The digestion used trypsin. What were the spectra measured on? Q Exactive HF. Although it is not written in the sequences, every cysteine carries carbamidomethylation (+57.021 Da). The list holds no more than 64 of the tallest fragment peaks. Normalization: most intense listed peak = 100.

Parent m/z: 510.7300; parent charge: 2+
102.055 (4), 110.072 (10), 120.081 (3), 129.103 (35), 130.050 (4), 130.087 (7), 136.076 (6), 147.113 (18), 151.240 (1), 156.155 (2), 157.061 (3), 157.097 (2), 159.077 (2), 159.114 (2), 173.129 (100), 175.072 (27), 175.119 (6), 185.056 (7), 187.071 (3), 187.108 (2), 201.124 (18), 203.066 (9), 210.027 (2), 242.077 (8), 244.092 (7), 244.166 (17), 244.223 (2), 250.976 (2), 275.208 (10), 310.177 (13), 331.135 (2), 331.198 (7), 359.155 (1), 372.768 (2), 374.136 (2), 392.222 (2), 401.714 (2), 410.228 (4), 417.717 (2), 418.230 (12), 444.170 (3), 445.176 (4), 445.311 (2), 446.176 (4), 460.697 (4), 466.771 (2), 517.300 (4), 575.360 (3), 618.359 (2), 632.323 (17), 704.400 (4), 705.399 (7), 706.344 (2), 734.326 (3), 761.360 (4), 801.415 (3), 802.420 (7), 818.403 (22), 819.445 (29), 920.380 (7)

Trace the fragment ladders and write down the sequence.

Charge 2+ and m/z 510.7300 put the neutral mass of the precursor at 1019.445 Da.

Reading the y ions from the C-terminus, with water plus a proton (19.018) as the start:
y1 147.113: +128.095 = K
y2 244.166: +97.053 = P
y3 331.198: +87.032 = S
y4 418.230: +87.032 = S
y5 517.300: +99.070 = V
y6 632.323: +115.023 = D
y7 761.360: +129.037 = E
How far from the last y ion to MH+? 259.09 = perhaps C(+57.02) + V, or M + Q (order unknown)

Reading, N- to C-terminus: <259.09>EDVSSPK (unresolved stretches are given as masses).

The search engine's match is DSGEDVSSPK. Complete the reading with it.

- DSG: calculated 259.080, observed 259.09
The whole peptide comes to 1019.441 Da, against 1019.445 measured.

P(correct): 99%
Assignments: y1+ 147.113 | y2+ 244.166 | y3+ 331.198 | y4+ 418.230 | y5+ 517.300 | y6+ 632.323 | y7+ 761.360 | b2+ 203.066 | y1-H2O+ 129.103 | y1-NH3+ 130.087 | b2-H2O+ 185.056 | b3-H2O+ 242.077 | a2+ 175.072 | Imm-E 102.055